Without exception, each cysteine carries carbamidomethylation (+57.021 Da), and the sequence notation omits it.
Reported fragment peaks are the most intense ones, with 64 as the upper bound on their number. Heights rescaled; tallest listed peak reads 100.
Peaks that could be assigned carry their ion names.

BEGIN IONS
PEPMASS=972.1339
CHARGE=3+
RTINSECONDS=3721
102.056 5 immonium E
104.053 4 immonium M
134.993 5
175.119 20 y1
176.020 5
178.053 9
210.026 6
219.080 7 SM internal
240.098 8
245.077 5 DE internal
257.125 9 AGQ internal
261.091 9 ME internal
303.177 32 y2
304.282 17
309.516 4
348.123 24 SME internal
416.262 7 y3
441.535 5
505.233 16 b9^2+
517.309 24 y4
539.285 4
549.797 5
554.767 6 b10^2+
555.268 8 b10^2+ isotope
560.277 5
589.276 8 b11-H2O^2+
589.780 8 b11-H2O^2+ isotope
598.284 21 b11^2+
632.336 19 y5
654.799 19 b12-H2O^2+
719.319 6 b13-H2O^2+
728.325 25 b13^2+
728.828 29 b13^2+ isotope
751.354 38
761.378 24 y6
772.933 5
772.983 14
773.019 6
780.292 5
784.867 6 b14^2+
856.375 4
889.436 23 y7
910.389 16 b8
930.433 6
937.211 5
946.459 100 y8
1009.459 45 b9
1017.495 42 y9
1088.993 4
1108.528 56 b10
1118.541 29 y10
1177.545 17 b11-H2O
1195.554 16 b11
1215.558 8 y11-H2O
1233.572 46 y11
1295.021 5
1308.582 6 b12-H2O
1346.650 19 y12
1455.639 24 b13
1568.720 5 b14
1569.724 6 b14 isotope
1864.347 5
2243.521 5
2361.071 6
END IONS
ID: HQATIDDEVVSMEILDTAGQEDTIQR (confidence 99%)
Mods: none | Elemental formula: C120H196N34O48S | Precursor error: +4.7 ppm | Intensity explained: 82% | Bond coverage: 17 of 25 | Source protein: Ras-related and estrogen-regulated growth inhibitor (RERG, Q96A58) | Protein's organism: Homo sapiens | Residues the ladder does not order: H1-E8, M12-E13

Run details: In terms of species, the sample is from Homo sapiens. Recorded for this sample: strain: U2OS; material: cells; method: Q Exactive HF; fraction: F2. Enzyme used for proteolysis: trypsin. Method used for fragmentation: HCD.